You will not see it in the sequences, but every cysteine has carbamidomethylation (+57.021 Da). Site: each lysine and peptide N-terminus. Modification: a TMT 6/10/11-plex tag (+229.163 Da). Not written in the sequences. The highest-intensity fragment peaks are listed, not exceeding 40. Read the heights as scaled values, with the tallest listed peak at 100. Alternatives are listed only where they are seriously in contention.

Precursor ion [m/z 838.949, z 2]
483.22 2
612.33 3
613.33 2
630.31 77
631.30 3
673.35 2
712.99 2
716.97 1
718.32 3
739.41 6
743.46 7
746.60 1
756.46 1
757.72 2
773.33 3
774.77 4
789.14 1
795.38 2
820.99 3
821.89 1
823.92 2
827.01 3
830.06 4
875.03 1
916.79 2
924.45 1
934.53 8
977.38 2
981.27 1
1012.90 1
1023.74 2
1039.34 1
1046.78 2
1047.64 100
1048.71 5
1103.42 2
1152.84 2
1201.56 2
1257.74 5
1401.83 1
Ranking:
#1 FVTEEVIPLGSQE (fairly high, 90%)
Theoretical neutral mass: 1675.8872 Da; Explained intensity: 78%; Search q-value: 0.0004
Annotation:
612.33: y6-H2O+
630.31: y6+
631.30: y6+ 13C
743.46: y7+
830.06: precursor-H2O++
934.53: b6+
1047.64: b7+
1048.71: b7+ 13C
1257.74: b9+
1401.83: b11+

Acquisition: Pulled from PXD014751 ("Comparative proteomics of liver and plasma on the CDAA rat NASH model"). In terms of species, the sample is from Rattus norvegicus. Sample details: strain: Han Wistar (RjHan:WI); time: 12 weeks on diet; diet: CDAA and CSAA animals mixed in one TMT plex. Protease used: trypsin. Data were collected with CID fragmentation on Orbitrap Fusion Lumos. Fragment masses are of low resolution, good to about 0.5 m/z.